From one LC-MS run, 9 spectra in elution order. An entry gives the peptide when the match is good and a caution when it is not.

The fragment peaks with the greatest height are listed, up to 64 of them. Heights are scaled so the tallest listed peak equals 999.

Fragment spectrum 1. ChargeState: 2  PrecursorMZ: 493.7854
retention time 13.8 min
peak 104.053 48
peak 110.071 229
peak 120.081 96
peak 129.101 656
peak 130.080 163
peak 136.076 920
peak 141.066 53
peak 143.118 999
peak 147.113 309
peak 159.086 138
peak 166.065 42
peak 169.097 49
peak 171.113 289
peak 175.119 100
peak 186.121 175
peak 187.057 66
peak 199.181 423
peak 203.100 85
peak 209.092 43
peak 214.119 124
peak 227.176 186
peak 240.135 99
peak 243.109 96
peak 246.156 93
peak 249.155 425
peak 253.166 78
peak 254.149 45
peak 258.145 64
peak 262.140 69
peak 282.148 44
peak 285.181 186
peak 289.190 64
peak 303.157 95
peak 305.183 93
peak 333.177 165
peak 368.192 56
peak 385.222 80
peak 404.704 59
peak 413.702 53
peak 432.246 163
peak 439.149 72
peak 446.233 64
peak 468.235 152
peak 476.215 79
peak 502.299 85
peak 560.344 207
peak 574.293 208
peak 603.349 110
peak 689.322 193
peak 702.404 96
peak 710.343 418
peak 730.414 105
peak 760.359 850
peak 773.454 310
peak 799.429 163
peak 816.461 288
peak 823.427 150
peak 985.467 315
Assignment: AVNVK(carb)VADK, good
Share of listed intensity explained: 31%; Bond coverage: 6 of 8; Measured neutral mass: 985.556 Da
Peak annotations:
* 147.113 = y1
* 262.140 = y2
* 333.177 = y3
* 432.246 = y4
* 603.349 = y5
* 816.461 = y7
* 171.113 = b2
* 129.101 = y1-18
* 799.429 = y7-17
* 823.427 = b8-17
* 143.118 = a2
* 385.222 = NVK(carb) internal

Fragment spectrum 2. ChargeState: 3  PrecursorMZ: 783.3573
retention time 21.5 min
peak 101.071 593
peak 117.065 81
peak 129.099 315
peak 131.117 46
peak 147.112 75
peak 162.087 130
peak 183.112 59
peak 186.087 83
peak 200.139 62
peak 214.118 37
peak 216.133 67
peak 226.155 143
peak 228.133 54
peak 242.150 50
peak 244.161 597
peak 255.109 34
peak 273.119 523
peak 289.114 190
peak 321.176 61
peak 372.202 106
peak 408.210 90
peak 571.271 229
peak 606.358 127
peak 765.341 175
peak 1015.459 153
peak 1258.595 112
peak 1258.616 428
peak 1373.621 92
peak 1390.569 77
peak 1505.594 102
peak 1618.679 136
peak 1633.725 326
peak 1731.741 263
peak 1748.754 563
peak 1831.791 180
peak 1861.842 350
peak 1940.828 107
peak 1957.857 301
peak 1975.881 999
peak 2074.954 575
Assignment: SGQVNLDMEDHRDEDFSKPK via the M+1 peak, good
Share of listed intensity explained: 73%; Bond coverage: 10 of 19; Measured neutral mass: 2347.050 Da (M+1 peak)
Peak annotations:
* 147.112 = y1
* 244.161 = y2
* 606.358 = y5
* 1258.616 = y10
* 1373.621 = y11
* 1633.725 = y13
* 1748.754 = y14
* 1861.842 = y15
* 1975.881 = y16
* 2074.954 = y17
* 273.119 = b3
* 226.155 = y2-18
* 1731.741 = y14-17
* 1957.857 = y16-18
* 255.109 = b3-18
* 117.065 = a2
* 186.087 = GQ internal
* 200.139 = QV-28 internal
* 214.118 = VN internal
* 216.133 = SK internal
* 228.133 = QV internal
* 101.071 = imm(Q)

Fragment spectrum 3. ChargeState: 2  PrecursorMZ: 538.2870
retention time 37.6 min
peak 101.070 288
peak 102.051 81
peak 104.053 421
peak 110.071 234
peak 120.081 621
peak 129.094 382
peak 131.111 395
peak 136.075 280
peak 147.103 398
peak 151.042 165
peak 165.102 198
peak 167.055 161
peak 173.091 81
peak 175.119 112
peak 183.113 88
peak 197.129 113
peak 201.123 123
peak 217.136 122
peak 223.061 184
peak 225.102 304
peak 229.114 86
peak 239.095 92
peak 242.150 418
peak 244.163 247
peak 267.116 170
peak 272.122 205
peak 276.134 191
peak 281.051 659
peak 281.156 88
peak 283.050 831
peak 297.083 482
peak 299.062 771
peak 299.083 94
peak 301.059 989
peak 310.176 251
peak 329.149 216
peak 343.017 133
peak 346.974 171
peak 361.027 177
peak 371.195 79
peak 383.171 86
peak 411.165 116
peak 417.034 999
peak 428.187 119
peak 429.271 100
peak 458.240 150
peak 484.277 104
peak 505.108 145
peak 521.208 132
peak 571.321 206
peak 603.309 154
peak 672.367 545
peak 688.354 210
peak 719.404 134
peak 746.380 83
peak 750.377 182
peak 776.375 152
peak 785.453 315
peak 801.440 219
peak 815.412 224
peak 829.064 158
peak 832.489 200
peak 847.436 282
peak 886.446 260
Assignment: GTMLTIEGPR via the M+1 peak, good
Share of listed intensity explained: 11%; Bond coverage: 6 of 9; Measured neutral mass: 1074.559 Da (M+1 peak)
Peak annotations:
* 175.119 = y1
* 458.240 = y4
* 571.321 = y5
* 672.367 = y6
* 785.453 = y7
* 746.380 = b7
* 104.053 = imm(M)

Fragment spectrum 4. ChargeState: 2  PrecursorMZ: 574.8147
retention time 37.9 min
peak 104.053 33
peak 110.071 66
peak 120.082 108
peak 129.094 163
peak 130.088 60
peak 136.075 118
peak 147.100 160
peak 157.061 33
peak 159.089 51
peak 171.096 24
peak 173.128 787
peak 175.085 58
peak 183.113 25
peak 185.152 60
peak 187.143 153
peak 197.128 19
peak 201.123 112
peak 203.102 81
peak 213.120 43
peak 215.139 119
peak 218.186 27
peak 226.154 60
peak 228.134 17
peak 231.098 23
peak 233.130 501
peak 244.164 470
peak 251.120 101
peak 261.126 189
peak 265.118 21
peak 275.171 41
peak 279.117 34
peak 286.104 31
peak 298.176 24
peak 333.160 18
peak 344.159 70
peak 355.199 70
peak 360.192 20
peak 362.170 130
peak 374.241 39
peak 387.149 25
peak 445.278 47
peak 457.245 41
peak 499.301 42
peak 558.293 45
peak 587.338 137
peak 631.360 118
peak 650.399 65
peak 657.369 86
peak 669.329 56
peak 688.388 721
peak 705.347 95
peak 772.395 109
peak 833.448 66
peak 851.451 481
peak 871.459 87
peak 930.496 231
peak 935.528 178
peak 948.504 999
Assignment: none found
Measured neutral mass: 1147.615 Da

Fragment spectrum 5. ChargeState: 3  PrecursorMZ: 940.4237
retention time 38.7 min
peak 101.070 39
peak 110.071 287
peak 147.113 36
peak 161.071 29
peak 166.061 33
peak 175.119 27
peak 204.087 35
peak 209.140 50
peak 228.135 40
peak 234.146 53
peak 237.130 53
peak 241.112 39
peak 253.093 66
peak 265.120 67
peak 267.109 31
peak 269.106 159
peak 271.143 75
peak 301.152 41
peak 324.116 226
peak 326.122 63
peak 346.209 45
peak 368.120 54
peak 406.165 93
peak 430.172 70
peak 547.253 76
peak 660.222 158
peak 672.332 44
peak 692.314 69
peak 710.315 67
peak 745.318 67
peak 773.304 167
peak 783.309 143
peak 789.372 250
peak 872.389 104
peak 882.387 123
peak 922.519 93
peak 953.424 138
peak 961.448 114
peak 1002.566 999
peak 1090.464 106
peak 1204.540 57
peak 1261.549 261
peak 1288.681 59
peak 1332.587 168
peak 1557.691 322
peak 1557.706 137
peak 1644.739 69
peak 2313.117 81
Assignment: YEHDDIVTTVSPQAGGGHAVSGSLDC(mmts)R via the M+2 peak, firm
Share of listed intensity explained: 49%; Bond coverage: 15 of 26; Measured neutral mass: 2818.249 Da (M+2 peak)
Peak annotations:
* 175.119 = y1
* 324.116 = y2
* 783.309 = y7
* 882.387 = y8
* 953.424 = y9
* 1090.464 = y10
* 1204.540 = y12
* 1261.549 = y13
* 1332.587 = y14
* 1557.691 = y16
* 1644.739 = y17
* 430.172 = b3
* 660.222 = b5
* 773.304 = b6
* 872.389 = b7
* 265.120 = a2
* 745.318 = a6
* 253.093 = HD internal
* 267.109 = EH internal
* 368.120 = HDD internal
* 101.070 = imm(Q)
* 110.071 = imm(H)

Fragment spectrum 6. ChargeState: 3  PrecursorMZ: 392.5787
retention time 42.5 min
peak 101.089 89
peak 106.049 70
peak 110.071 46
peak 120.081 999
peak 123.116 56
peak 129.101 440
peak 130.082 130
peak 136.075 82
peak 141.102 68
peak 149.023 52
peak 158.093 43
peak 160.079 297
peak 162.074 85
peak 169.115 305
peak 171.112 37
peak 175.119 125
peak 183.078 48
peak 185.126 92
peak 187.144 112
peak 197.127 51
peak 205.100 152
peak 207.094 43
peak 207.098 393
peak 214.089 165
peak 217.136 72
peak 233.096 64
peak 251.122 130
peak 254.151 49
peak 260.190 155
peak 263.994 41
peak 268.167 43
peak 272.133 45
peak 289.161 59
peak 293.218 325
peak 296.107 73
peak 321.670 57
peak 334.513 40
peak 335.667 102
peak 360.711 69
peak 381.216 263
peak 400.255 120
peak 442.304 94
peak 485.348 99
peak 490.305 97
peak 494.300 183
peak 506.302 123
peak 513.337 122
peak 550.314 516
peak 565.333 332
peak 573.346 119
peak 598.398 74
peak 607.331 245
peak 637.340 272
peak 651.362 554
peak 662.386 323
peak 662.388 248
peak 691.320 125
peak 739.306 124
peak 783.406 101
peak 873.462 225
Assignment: KVATLPAISFK via the M+1 peak, firm
Share of listed intensity explained: 31%; Bond coverage: 5 of 10; Measured neutral mass: 1174.714 Da (M+1 peak)
Peak annotations:
* 381.216 = y3
* 494.300 = y4
* 565.333 = y5
* 662.388 = y6
* 400.255 = b4
* 513.337 = b5
* 129.101 = y1-18
* 141.102 = b3-18(2+)
* 506.302 = b10-17(2+)
* 485.348 = a5
* 120.081 = imm(F)

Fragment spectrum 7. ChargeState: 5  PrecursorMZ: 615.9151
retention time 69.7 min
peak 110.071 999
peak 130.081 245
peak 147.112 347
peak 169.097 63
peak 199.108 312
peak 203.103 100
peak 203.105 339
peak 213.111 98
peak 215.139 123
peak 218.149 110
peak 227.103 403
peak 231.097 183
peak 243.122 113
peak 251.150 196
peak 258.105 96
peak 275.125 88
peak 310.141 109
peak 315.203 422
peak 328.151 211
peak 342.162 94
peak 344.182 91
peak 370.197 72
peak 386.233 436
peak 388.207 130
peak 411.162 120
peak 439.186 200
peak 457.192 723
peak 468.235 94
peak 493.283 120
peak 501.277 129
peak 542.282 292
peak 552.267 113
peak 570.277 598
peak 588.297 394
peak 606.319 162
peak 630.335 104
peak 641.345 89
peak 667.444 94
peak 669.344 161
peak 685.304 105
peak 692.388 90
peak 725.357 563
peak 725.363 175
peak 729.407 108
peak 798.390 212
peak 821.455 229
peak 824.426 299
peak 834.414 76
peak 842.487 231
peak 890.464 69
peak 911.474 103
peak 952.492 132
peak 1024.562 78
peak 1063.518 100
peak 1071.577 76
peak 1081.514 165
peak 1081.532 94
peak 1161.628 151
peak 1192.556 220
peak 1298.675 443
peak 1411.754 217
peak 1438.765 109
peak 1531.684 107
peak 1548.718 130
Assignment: PETEIVEILHHLVQNNQEQVHSDAPAK, firm
Share of listed intensity explained: 74%; Bond coverage: 20 of 26; Measured neutral mass: 3074.539 Da; Peptide ends: one end was not made by the enzyme
Peak annotations:
* 147.112 = y1
* 218.149 = y2
* 315.203 = y3
* 386.233 = y4
* 588.297 = y6
* 725.357 = y7
* 824.426 = y8
* 952.492 = y9
* 1081.532 = y10
* 227.103 = b2
* 328.151 = b3
* 457.192 = b4
* 570.277 = b5
* 669.344 = b6
* 798.390 = b7
* 911.474 = b8
* 1024.562 = b9
* 1161.628 = b10
* 1298.675 = b11
* 1411.754 = b12
* 468.235 = y9-17(2+)
* 1063.518 = y10-18
* 1192.556 = y11-17
* 1548.718 = y14-17
* 310.141 = b3-18
* 439.186 = b4-18
* 552.267 = b5-18
* 199.108 = a2
* 542.282 = a5
* 169.097 = AP internal
* 203.103 = ET-28 internal
* 231.097 = ET internal
* 251.150 = LH internal
* 275.125 = HH internal
* 344.182 = TEI internal
* 388.207 = LHH internal
* 411.162 = HSDA internal
* 110.071 = imm(H)

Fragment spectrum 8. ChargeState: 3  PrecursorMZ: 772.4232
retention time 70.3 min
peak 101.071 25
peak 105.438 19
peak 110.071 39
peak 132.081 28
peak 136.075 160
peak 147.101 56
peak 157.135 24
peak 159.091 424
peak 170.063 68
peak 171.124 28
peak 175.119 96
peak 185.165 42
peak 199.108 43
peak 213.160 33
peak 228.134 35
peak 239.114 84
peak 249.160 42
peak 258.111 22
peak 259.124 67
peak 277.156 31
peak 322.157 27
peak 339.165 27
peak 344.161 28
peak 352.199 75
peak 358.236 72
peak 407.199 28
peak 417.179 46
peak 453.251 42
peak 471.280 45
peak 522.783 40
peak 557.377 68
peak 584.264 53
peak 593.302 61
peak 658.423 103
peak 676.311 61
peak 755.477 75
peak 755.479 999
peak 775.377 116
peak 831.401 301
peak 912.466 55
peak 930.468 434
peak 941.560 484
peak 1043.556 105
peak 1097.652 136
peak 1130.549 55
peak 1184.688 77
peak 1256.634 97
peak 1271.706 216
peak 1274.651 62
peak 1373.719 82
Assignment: THITYTNVLSSGVWPTAVIVR via the M+1 peak, firm
Share of listed intensity explained: 63%; Bond coverage: 14 of 20; Measured neutral mass: 2314.248 Da (M+1 peak)
Peak annotations:
* 175.119 = y1
* 557.377 = y5
* 658.423 = y6
* 755.477 = y7
* 941.560 = y8
* 471.280 = y8(2+)
* 1097.652 = y10
* 1184.688 = y11
* 1271.706 = y12
* 239.114 = b2
* 352.199 = b3
* 453.251 = b4
* 831.401 = b7
* 930.468 = b8
* 1043.556 = b9
* 1274.651 = b12
* 1373.719 = b13
* 407.199 = b7-18(2+)
* 912.466 = b8-18
* 1256.634 = b12-18
* 185.165 = VL-28 internal
* 199.108 = PT internal
* 213.160 = VL internal
* 110.071 = imm(H)
* 136.075 = imm(Y)
* 159.091 = imm(W)

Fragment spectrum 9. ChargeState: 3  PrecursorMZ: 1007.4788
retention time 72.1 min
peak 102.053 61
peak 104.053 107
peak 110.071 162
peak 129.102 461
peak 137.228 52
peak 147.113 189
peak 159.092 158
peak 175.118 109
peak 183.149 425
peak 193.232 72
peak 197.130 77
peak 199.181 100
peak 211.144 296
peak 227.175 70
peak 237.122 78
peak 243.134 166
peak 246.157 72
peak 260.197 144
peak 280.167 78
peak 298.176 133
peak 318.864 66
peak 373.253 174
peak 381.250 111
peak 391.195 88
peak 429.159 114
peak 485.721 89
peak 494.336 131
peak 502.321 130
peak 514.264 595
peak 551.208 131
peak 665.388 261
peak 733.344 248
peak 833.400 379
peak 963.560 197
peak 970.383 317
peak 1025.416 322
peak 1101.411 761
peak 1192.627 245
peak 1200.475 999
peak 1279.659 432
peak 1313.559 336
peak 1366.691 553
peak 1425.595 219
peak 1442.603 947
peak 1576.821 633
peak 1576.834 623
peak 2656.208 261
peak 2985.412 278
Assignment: DSWESHNNMVLEPLSSNDAQVYEIIK via the M+2 peak, firm
Share of listed intensity explained: 67%; Bond coverage: 12 of 25; Measured neutral mass: 3019.415 Da (M+2 peak)
Peak annotations:
* 147.113 = y1
* 260.197 = y2
* 502.321 = y4
* 665.388 = y5
* 963.560 = y8
* 1192.627 = y10
* 1279.659 = y11
* 1366.691 = y12
* 1576.821 = y14
* 1101.411 = b9
* 551.208 = b9(2+)
* 1200.475 = b10
* 1313.559 = b11
* 1442.603 = b12
* 129.102 = y1-18
* 1425.595 = b12-17
* 183.149 = PL-28 internal
* 199.181 = II-28 internal
* 211.144 = PL internal
* 227.175 = II internal
* 243.134 = LE internal
* 280.167 = PLS-18 internal
* 298.176 = PLS internal
* 391.195 = QVY internal
* 104.053 = imm(M)
* 110.071 = imm(H)
* 159.092 = imm(W)

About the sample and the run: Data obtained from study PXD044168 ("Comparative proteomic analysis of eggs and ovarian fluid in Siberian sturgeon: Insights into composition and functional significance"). Sample source (organism): Acipenser baerii. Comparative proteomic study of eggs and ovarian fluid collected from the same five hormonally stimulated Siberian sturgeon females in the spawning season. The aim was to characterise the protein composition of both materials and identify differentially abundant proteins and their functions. Digested with trypsin. Data were collected on Orbitrap Exploris 480.